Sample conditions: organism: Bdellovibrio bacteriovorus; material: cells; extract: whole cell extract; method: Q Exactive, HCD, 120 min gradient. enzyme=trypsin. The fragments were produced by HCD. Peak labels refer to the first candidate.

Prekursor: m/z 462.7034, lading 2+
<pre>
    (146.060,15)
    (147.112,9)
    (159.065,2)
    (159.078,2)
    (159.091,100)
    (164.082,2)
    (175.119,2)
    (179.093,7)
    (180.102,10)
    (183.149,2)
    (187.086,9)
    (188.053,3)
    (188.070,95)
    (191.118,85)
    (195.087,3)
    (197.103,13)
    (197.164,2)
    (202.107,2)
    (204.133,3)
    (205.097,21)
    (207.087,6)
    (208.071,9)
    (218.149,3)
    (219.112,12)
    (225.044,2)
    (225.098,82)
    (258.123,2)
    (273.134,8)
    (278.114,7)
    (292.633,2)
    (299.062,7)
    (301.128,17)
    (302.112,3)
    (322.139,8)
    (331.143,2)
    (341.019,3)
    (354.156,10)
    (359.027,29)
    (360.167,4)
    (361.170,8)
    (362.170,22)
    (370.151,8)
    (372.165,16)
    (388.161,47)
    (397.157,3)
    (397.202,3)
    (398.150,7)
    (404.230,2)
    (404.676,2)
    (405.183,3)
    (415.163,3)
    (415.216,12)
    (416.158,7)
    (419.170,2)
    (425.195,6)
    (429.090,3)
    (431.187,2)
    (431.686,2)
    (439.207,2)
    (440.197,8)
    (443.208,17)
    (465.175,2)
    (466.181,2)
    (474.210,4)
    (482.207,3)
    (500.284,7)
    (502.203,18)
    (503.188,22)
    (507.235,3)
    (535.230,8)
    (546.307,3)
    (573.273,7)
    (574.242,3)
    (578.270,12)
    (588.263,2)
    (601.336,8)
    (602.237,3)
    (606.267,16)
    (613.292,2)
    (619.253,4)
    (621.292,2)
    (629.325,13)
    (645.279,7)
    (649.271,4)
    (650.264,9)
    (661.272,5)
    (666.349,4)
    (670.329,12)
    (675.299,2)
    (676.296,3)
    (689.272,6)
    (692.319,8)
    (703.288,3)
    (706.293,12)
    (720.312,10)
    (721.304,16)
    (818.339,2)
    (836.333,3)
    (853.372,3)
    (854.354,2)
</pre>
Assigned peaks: 205.097 is y1+ +W; 482.207 is y3+ +YN; 619.253 is y4+ +H; 706.293 is y5+ +S; 853.372 is y6+ +F; 219.112 is b2+ +AF; 443.208 is b4+ +SH; 606.267 is b5+ +Y; 720.312 is b6+ +N; 187.086 is y1-H2O+; 301.128 is y2-H2O+; 302.112 is y2-NH3+; 465.175 is y3-NH3+; 602.237 is y4-NH3+; 689.272 is y5-NH3+; 836.333 is y6-NH3+; 425.195 is b4-H2O+; 588.263 is b5-H2O+; 703.288 is b6-NH3+; 191.118 is a2+; 578.270 is a5+; 692.319 is a6+; 354.156 is int. FSH-H2O; 370.151 is int. SHY-H2O; 372.165 is int. FSH; 388.161 is int. SHY; 502.203 is int. SHYN; 535.230 is int. FSHY; 159.091 is Imm-W
Ranking:
1. AFSHYNW (99%)
Molecular formula: C45H53N11O11 | Calculated monoisotopic mass: 923.3926 Da | Share of listed intensity explained: 44% | Backbone bonds with an ion: 6 of 6 | Species: Bdellovibrio bacteriovorus